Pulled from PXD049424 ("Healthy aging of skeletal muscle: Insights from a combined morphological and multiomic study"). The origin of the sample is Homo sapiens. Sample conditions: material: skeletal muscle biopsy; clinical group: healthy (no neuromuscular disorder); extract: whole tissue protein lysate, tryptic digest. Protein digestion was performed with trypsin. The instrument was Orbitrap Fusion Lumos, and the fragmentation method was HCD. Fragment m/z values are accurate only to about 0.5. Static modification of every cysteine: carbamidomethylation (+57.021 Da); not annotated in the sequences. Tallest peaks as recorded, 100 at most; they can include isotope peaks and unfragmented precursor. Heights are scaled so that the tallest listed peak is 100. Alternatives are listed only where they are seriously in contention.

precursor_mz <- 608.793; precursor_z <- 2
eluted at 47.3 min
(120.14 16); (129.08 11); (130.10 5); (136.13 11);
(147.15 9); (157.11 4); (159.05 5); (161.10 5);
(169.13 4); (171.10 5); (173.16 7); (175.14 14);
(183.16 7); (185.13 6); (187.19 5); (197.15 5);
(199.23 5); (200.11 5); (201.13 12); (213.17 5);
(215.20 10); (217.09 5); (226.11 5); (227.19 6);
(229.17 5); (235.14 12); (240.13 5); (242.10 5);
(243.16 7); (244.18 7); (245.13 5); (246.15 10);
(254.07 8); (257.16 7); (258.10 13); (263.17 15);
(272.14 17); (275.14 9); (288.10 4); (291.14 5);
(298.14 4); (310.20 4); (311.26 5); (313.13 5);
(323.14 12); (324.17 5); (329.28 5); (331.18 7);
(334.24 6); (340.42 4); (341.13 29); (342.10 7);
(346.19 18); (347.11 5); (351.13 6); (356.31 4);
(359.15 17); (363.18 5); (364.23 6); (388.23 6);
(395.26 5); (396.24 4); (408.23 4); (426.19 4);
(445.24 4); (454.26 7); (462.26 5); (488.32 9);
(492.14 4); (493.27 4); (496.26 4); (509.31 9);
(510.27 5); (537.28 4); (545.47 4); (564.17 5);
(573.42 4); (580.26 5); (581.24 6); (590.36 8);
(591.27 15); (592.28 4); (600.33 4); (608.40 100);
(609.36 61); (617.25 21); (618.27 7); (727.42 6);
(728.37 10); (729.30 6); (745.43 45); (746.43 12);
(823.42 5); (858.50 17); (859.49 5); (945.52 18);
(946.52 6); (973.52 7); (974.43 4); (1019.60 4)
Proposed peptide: (fo)-DQSLQEELAR
Estimated confidence: favoured
Runners-up: none in contention
Neutral mass: 1215.571 Da
Matched peaks: 175.14: y1 | 246.15: y2 | 488.32: y4 | 617.25: y5 | 745.43: y6 | 858.50: y7 | 945.52: y8 | 272.14: b2 | 359.15: b3 | 157.11: y1-H2O | 229.17: y2-NH3 | 727.42: y6-H2O | 728.37: y6-NH3 | 254.07: b2-H2O | 341.13: b3-H2O | 454.26: b4-H2O | 244.18: a2 | 331.18: a3 | 618.27: y5 isotope | 746.43: y6 isotope | 859.49: y7 isotope | 946.52: y8 isotope